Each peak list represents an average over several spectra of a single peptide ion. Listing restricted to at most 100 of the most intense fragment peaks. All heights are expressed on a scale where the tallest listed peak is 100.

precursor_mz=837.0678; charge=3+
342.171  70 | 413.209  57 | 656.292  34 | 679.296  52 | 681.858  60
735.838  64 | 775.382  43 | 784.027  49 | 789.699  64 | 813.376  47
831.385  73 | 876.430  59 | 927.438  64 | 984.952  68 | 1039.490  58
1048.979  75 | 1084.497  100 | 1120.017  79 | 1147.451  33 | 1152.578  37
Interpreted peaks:
* 775.38 = y7
* 876.43 = y8 +T
* 1039.49 = y9 +Y
* 1152.58 = y10 +I
* 681.86 = y12^2 +PI
* 927.44 = y16^2
* 984.95 = y17^2 +D
* 1048.98 = y18^2 +Q
* 1084.50 = y19^2 +A
* 1120.02 = y20^2 +A
* 789.70 = y21^3 +Q
* 813.38 = y22^3 +A
* 342.17 = b4
* 413.21 = b5 +A
* 656.29 = b7 +QD
* 1147.45 = b11
* 679.30 = b13^2 +PI
* 735.84 = b14^2 +I
* 831.39 = precursor-NH3^3
Peptide call: AAQAAQDGC[Carbamidomethyl]HHPIIYTSEDVVAR
P(correct): 90%
Next best: none
Modifications: carbamidomethylation on C9; Calculated mass: 2508.1816 Da; Explained intensity: 96%; Backbone bonds with an ion: 12 of 22; Residues whose order the peaks leave open: G8-H11, P12-I13, S17-R23

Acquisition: Derived from Zea mays. Ion dissociation was performed by CID.